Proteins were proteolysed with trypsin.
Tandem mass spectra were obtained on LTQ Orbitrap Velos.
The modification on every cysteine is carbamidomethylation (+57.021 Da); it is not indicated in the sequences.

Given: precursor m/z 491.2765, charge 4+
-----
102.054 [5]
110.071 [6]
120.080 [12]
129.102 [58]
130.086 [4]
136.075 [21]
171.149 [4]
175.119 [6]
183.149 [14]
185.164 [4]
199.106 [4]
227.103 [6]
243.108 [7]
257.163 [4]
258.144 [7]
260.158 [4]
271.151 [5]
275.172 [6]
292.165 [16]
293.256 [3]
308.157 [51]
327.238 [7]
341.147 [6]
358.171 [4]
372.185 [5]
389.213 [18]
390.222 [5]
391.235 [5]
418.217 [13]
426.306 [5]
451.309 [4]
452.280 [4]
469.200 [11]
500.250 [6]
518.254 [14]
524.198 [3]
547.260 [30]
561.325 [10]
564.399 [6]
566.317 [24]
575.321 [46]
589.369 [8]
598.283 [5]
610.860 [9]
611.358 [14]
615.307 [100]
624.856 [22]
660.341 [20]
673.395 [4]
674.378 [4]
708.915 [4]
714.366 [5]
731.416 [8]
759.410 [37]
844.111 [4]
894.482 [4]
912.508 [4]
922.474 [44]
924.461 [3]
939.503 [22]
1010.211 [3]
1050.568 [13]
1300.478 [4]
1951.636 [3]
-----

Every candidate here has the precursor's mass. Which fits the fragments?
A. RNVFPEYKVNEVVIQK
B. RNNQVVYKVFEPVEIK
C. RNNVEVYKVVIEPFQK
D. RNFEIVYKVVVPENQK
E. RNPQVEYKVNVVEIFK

D = RNFEIVYKVVVPENQK.

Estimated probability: 99%
Assigned peaks:
mz,ion
275.172,y2
389.213,y3
518.254,y4
615.307,y5
308.157,y5++
912.508,y8
271.151,b2
418.217,b3
547.260,b4
660.341,b5
759.410,b6
922.474,b7
1050.568,b8
575.321,b9++
624.856,b10++
129.102,y1-H2O
130.086,y1-NH3
258.144,y2-NH3
372.185,y3-NH3
598.283,y5-NH3
894.482,y15-H2O++
566.317,b9-H2O++
390.222,a3
731.416,a6
199.106,PE-CO internal
227.103,PE internal
243.108,NQ internal
292.165,YK internal
327.238,KVV internal
391.235,VYK internal
426.306,KVVV internal
469.200,PENQ internal
102.054,immonium E
120.080,immonium F
136.075,immonium Y